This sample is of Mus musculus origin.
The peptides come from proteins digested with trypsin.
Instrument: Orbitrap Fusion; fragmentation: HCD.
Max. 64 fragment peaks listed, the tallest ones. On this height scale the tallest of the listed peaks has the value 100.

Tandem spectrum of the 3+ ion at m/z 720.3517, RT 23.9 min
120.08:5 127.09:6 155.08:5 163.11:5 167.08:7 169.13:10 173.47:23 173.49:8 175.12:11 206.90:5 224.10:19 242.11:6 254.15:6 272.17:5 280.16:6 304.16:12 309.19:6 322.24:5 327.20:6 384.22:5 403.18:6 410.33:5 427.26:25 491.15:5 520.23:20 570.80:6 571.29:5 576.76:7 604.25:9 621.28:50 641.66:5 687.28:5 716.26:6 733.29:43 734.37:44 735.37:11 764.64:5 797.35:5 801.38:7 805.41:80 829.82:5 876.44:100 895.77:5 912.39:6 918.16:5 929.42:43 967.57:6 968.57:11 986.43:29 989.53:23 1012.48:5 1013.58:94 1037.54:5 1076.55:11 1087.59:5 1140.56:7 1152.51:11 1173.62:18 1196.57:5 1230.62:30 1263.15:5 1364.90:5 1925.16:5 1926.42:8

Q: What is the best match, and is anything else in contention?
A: K(+114.04)C(+57.02)SNEPVGPSIAALTSEER
Conf.: near certain, 99%
Also possible: none

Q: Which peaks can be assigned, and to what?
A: 127.09 = internal-GP-CO; 155.08 = internal-GP; 175.12 = y1; 224.10 = internal-GPS-H2O; 242.11 = internal-GPS; 254.15 = internal-PVG; 304.16 = y2; 403.18 = b2; 520.23 = y4; 576.76 = b10-H2O^2+; 604.25 = b4; 621.28 = y5; 716.26 = b5-NH3; 733.29 = b5; 734.37 = y6; 805.41 = y7; 876.44 = y8; 912.39 = b7-NH3; 929.42 = b7; 986.43 = b8; 989.53 = y9; 1076.55 = y10; 1152.51 = b10-H2O; 1173.62 = y11; 1230.62 = y12

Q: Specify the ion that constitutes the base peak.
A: Identity of m/z 876.44: y8 - the last 8 residues (AALTSEER), charge 1+.

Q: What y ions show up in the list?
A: y1, y2, y4, y5, y6, y7, y8, y9, y10, y11 and y12.

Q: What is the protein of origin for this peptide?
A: Peroxisomal carnitine O-octanoyltransferase (Crot, Q9DC50), residues 227 to 245.